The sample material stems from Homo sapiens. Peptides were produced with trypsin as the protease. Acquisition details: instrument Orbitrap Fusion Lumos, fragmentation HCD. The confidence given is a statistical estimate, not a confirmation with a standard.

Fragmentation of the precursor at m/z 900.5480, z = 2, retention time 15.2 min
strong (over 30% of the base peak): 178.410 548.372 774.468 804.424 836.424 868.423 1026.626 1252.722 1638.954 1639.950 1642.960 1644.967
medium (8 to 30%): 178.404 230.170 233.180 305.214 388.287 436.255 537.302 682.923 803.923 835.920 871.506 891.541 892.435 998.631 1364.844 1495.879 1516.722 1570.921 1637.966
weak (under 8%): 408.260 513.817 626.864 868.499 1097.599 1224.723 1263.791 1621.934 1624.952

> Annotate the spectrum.
  305.21 cleaved tag
  408.26 a1+
  436.26 b1+
  513.82 b4++
  537.30 b2+
  548.37 y2+
  626.86 b6++
  682.92 y7++
  774.47 y4+
  891.54 precursor-H2O++
  998.63 a4+
  1026.63 b4+
  1224.72 a6+
  1252.72 b6+
  1263.79 y6+
  1364.84 y7+

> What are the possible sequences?
1) [TMTpro]-MTGK[TMTpro]PEPK[TMTpro] [0.90]

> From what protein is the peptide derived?
5'-nucleotidase domain-containing protein 1 (NT5DC1, Q5TFE4), residues 300 to 307.

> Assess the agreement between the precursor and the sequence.
Error in ppm: +1.0 (calculated m/z 900.5471).

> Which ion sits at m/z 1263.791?
m/z 1263.791, ion y6+, the last 6 residues (GKPEPK), charge 1+.

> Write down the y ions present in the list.
y2, y4, y6 and y7.